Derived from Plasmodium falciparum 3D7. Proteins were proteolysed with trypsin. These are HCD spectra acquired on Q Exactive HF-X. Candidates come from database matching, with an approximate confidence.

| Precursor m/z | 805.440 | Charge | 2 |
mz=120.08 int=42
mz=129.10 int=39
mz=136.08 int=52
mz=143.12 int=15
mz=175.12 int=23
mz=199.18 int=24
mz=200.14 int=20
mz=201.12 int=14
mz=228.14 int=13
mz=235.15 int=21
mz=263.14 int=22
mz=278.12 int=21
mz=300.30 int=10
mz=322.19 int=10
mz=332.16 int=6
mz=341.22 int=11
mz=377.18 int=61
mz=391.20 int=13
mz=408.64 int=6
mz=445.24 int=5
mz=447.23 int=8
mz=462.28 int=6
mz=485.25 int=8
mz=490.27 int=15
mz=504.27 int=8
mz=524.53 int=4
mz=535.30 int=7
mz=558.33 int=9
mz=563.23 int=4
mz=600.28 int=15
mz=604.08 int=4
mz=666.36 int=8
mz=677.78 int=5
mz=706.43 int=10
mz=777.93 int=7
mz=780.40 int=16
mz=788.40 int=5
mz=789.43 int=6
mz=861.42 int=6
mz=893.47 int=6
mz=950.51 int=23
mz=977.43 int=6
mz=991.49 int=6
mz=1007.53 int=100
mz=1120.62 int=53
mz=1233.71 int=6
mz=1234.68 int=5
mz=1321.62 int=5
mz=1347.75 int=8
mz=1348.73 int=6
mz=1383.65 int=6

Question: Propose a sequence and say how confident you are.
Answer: VYNLLGGLNTNYIR
Confidence: 99%
Next best: -

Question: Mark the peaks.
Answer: 136.08: imm. Y, 175.12: y1, 200.14: int NL-CO, 228.14: int NL, 235.15: a2, 263.14: b2, 278.12: int YN, 341.22: int NLL, 377.18: b3, 391.20: int YNL, 462.28: a4, 490.27: b4, 504.27: y9²⁺, 666.36: y5, 780.40: y6, 950.51: y8, 1007.53: y9, 1120.62: y10, 1233.71: y11, 1347.75: y12

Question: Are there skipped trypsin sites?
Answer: Zero.

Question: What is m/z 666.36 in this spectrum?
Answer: The peak at m/z 666.36 is assigned to y5, which represents the last 5 residues (TNYIR), charge 1+.